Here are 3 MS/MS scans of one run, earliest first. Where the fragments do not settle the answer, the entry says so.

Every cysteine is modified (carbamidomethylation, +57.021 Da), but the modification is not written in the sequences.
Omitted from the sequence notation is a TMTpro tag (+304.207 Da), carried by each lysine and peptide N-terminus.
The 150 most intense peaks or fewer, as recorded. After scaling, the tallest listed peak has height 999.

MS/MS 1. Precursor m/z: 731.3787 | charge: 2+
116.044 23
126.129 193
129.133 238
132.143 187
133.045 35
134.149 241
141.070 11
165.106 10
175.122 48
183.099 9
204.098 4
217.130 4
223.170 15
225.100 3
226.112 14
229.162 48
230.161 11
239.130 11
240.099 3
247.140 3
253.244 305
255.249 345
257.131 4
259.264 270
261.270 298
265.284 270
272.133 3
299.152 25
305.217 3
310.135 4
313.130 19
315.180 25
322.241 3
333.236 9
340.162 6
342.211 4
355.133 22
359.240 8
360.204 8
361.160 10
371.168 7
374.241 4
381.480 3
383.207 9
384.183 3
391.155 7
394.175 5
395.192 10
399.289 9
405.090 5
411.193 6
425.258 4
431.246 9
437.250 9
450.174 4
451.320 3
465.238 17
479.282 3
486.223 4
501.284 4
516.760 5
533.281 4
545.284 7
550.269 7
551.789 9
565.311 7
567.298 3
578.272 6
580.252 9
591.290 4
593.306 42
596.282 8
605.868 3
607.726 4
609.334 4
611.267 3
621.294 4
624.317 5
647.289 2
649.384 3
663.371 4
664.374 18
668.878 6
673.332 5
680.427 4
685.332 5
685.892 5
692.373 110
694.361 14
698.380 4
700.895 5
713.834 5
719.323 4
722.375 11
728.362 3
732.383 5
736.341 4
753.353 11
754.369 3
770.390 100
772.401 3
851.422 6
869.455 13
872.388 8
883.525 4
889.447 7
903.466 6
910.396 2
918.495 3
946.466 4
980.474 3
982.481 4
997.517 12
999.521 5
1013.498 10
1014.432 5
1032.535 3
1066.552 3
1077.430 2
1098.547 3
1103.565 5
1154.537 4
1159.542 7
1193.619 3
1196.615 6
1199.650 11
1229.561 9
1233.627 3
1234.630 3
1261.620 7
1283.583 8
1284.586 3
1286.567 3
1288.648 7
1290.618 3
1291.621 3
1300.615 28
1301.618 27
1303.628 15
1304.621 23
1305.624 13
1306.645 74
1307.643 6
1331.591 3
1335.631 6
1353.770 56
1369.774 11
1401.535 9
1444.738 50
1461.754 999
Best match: CQVPQNAANR [0.70]
Measured neutral mass: 1460.743 Da
Peaks accounted for:
175.122  y1
360.204  y3
545.284  y5
673.332  y6
770.390  y7
869.455  y8
997.517  y9
465.238  b1
593.306  b2
692.373  b3
272.133  y2-17
753.353  y7-17
980.474  y9-17
772.401  b4-17
1013.498  b6-18
437.250  a1
565.311  a2
664.374  a3
722.375  parent-18^2
1461.754  parent
305.217  whole tag
126.129  reporter ion
129.133  reporter ion
132.143  reporter ion
134.149  reporter ion

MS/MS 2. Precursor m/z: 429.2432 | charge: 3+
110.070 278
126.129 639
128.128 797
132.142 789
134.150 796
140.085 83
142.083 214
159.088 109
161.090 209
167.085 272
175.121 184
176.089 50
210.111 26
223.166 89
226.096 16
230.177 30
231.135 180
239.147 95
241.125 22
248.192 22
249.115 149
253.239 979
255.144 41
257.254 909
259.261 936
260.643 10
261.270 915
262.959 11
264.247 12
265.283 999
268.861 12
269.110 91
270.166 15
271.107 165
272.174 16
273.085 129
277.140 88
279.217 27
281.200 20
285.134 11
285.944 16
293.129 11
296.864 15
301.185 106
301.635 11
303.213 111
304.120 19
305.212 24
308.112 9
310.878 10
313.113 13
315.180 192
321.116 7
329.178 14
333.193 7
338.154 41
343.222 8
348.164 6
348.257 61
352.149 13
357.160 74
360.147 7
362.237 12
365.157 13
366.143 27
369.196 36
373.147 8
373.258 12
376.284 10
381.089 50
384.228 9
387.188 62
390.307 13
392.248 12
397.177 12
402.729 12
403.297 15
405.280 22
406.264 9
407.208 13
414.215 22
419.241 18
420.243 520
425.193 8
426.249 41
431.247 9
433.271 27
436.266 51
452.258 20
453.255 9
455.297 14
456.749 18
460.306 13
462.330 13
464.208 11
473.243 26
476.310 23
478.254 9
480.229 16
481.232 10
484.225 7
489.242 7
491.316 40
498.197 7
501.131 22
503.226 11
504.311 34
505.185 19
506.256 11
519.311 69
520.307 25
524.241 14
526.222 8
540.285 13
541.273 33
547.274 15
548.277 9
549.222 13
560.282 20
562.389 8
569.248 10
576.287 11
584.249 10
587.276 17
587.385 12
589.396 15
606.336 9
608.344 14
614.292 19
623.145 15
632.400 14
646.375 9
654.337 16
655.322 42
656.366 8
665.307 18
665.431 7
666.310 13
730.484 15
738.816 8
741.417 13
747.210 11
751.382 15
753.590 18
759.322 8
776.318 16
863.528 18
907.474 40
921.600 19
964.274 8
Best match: DVLNNT[-18.0106]APR [0.35]
Measured neutral mass: 1284.708 Da
Peaks accounted for:
175.121  y1
272.174  y2
426.249  y4
540.285  y5
654.337  y6
420.243  b1
519.311  b2
632.400  b3
255.144  y2-17
392.248  a1
491.316  a2
126.129  reporter ion
128.128  reporter ion
132.142  reporter ion
134.150  reporter ion

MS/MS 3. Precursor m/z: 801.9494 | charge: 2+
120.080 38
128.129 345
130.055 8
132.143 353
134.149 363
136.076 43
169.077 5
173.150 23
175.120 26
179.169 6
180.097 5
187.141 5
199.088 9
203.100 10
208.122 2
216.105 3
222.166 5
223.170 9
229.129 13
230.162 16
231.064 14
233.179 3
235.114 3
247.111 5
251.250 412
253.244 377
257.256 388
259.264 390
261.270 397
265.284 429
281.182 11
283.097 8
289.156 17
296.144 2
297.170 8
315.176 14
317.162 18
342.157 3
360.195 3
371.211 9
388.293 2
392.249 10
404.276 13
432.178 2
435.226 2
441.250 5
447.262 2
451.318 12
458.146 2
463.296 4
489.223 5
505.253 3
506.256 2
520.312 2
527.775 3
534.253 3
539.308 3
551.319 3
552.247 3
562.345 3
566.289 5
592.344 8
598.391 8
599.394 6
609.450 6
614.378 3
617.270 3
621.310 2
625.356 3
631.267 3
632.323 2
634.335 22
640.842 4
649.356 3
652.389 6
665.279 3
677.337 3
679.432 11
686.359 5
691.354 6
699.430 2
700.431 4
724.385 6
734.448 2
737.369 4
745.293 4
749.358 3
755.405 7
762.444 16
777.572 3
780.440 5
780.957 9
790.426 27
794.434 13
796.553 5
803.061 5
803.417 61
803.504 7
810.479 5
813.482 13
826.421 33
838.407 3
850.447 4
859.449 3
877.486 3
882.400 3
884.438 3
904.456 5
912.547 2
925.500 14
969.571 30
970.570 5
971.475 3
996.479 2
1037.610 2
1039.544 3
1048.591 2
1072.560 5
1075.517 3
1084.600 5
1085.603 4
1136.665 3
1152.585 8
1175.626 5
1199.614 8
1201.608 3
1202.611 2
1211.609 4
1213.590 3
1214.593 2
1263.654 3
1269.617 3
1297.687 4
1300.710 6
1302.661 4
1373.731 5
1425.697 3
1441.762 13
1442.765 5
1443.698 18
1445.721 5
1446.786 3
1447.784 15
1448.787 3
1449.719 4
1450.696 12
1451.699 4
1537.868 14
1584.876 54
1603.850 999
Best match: VDDGVNTFK [0.45]
Measured neutral mass: 1601.884 Da
Peaks accounted for:
451.318  y1
598.391  y2
699.430  y3
813.482  y4
912.547  y5
969.571  y6
1084.600  y7
1199.614  y8
404.276  b1
634.335  b3
691.354  b4
790.426  b5
904.456  b6
1152.585  b8
120.080  imm F
128.129  reporter ion
132.143  reporter ion
134.149  reporter ion
599.394  y2+i
970.570  y6+i
1085.603  y7+i

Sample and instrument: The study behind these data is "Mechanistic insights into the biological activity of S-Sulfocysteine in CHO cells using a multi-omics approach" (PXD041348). The sample analysed here came from Cricetulus griseus. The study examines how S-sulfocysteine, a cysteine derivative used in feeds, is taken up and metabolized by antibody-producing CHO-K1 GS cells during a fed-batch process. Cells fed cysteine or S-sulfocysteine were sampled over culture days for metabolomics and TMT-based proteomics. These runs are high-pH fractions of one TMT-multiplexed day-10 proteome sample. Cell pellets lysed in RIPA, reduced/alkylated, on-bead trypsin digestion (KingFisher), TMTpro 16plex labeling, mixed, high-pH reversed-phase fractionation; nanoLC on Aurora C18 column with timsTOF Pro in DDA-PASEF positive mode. Digestion was done with trypsin. MS instrument: timsTOF Pro.